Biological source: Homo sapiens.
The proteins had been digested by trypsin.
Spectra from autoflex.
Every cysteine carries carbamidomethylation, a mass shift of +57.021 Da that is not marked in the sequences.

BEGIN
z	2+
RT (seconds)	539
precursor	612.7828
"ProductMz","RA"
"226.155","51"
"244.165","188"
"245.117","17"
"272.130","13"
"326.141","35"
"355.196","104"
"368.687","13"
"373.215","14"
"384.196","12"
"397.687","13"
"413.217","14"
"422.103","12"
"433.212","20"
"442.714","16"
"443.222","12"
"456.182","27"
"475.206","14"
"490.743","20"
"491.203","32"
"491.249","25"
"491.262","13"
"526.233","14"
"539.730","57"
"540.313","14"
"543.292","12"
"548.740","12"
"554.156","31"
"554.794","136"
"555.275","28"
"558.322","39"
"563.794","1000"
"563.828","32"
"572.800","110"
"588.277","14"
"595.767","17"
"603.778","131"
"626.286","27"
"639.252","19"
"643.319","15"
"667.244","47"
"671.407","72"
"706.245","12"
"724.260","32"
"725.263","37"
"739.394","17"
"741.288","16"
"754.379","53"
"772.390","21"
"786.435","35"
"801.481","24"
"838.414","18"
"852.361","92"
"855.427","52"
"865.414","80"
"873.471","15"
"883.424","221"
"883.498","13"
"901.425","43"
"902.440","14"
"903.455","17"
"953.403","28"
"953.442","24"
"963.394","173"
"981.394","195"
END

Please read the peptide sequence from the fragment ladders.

The precursor at m/z 612.7828 with charge 2+ has a neutral mass of 1223.551 Da.

y series, reading in from the C-terminus, initial value water plus a proton (19.018):
y2 244.165: +225.147 = a gap consistent with K + P
y3 373.215: +129.050 = E
y5 558.322: +185.107 = a gap consistent with G + K
y6 671.407: +113.085 = L/I
y7 786.435: +115.028 = D
y8 953.442: +167.007 = S(+79.97)
The whole peptide (MH+) lies 271.12 above the last y ion, matching a gap consistent with D + R

b ions in order from the N-terminus, measured from a proton (1.007):
b2 272.130: +271.123 = a gap consistent with D + R
b ion 554.156: +282.026 = a stretch that the mass alone does not identify
b ion 667.244: +113.088 = L/I
b ion 724.260: +57.016 = G
b ion 852.361: +128.101 = K
b ion 981.394: +129.033 = E
From the final b ion to the full peptide (MH+, water subtracted): 225.15 = a gap consistent with K + P

Reading, N- to C-terminus: {271.123}S[+79.9663]DLGKE{225.147} (unresolved stretches are given as masses). L stands for leucine or isoleucine, which have the same mass.

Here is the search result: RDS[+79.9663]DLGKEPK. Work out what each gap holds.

271.123 Da is RD, whose residues add up to 271.128.
225.147 Da is PK, whose residues add up to 225.148.
Whole peptide: calculated 1223.555 Da, measured 1223.551.

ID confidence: 0.99
Peak annotations:
y2	244.165
y3	373.215
y5	558.322
y6	671.407
y7	786.435
y8	953.442
b2	272.130
b4	554.156
b5	667.244
b6	724.260
b7	852.361
b8	981.394
b8 2+	491.203
b9 2+	539.730
y2-H2O	226.155
y3-H2O	355.196
y5-H2O	540.313
b3-NH3	422.103
b4-H3PO4	456.182
b6-H3PO4	626.286
b6-H2O	706.245
b7-H3PO4	754.379
b8-H3PO4	883.424
b8-H2O	963.394
b9-H3PO4 2+	490.743
a5	639.252
a8	953.403
prec-H3PO4 2+	563.794
prec-H2O 2+	603.778